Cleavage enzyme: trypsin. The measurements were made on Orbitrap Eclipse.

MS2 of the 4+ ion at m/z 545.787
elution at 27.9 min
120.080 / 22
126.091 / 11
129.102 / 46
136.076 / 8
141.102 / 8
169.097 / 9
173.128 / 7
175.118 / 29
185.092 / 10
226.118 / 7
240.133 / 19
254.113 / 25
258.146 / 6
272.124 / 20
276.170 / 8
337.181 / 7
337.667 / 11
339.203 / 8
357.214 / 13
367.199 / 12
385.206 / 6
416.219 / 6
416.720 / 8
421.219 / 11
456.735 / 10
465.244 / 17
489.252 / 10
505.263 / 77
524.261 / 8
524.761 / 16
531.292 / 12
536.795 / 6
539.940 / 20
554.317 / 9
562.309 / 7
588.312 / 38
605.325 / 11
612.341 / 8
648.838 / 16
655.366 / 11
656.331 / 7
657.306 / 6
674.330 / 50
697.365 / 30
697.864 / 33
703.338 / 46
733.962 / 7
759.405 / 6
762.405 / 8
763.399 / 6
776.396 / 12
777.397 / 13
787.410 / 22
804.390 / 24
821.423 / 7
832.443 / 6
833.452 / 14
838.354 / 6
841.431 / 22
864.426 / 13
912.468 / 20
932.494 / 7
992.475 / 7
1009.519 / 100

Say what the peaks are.
141.10 is internal-PA-CO, 169.10 is internal-PA, 175.12 is y1, 185.09 is internal-PS, 226.12 is internal-PAG, 254.11 is internal-PSS-H2O, 272.12 is internal-PSS, 337.18 is y10³⁺, 337.67 is b6²⁺, 339.20 is internal-LPAG, 385.21 is b7-H2O²⁺, 421.22 is y8²⁺, 456.74 is y9²⁺, 465.24 is y14³⁺, 489.25 is b4, 505.26 is y10²⁺, 554.32 is y5, 605.33 is y12²⁺, 648.84 is y13²⁺, 655.37 is y6, 657.31 is b6-NH3, 674.33 is b6, 697.37 is y14²⁺, 697.86 is y14²⁺ isotope, 763.40 is b15²⁺, 787.41 is b7, 841.43 is y8, 912.47 is y9, 1009.52 is y10

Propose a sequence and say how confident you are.
KC[Carbamidomethyl]TVQGLPSSLPAGETGHGKR [very high]
Apparently also in the isolation window: LRFEEEKDGGGLER, 3+, precursor 545.61. Ions: 531.29 is y5, 588.31 is y6, 703.34 is y7, 804.39 is b6